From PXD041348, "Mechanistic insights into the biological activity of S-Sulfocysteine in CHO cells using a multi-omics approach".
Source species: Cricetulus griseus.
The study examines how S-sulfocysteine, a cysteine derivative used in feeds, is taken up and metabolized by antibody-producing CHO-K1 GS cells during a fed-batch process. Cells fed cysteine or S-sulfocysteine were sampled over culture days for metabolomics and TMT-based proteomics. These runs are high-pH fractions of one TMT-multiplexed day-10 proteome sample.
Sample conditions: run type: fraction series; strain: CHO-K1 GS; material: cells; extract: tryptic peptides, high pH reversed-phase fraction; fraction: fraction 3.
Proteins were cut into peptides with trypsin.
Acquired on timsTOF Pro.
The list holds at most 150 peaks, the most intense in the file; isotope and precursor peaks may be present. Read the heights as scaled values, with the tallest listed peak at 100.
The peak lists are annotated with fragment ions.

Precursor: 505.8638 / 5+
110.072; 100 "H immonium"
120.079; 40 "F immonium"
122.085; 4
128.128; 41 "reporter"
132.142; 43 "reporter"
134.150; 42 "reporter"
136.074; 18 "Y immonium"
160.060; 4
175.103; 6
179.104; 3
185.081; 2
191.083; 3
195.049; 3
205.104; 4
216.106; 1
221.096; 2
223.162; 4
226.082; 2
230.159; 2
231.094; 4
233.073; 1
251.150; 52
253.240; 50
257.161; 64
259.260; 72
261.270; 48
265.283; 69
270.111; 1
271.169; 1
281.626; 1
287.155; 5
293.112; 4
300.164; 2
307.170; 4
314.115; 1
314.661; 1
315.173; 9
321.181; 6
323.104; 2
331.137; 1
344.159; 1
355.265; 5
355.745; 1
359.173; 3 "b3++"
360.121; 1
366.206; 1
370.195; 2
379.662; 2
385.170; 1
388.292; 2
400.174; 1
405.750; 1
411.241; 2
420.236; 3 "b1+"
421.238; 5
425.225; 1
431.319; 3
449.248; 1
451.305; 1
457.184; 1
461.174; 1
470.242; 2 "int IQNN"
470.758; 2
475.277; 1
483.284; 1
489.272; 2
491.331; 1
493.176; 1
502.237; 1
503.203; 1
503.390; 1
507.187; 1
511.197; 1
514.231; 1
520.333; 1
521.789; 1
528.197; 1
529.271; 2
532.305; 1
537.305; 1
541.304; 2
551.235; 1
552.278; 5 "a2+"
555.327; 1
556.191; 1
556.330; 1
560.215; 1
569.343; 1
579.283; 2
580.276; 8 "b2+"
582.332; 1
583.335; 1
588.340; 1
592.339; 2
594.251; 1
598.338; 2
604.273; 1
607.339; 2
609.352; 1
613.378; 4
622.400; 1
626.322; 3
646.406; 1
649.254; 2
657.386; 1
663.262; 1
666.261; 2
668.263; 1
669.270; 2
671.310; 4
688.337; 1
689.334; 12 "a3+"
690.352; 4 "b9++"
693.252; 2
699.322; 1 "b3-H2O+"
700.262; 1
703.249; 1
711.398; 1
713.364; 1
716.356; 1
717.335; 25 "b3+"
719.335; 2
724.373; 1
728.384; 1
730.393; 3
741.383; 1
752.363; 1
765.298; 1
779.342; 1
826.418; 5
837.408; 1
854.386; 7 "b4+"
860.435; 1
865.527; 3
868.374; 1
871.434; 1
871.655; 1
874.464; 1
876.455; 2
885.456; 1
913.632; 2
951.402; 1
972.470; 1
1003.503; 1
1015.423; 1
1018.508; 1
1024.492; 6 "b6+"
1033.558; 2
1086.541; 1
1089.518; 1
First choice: [+304.2071]-DC[+57.0215]HHLGIQNNFDYK[+304.2071]R
Chance of being right: 0.85
Modifications: a TMTpro tag on the N-terminus, carbamidomethylation on C2 and a TMTpro tag on K14
Formula: C98[13C]14H171N29[15N]4O31S
Theoretical neutral mass: 2524.2891 Da
Error: -2.5 ppm
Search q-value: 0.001